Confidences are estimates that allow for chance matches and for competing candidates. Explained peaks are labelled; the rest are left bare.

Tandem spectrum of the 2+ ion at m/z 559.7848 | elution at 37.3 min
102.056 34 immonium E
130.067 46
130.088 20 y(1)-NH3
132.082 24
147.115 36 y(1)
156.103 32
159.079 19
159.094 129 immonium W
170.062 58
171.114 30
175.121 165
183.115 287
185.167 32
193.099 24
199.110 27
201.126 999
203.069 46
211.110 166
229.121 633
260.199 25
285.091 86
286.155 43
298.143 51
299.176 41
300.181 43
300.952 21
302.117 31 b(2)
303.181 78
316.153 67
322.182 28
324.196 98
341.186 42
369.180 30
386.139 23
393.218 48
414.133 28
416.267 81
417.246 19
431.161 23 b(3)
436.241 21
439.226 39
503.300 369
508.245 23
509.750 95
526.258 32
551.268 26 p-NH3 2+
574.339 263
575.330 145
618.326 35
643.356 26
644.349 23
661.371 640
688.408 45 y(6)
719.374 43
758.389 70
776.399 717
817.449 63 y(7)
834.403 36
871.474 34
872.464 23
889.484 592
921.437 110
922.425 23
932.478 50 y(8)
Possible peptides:
1. WDEISNQVK | 90%
Mods: none
Calculated mass: 1117.5404 Da
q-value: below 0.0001
Measured neutral mass: 1117.555 Da

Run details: Recorded for this sample: material: bacterial cells; medium: meat simulation medium; time: exponential growth phase. Digestion protease: trypsin. Which instrument and fragmentation? Q Exactive HF-X and HCD.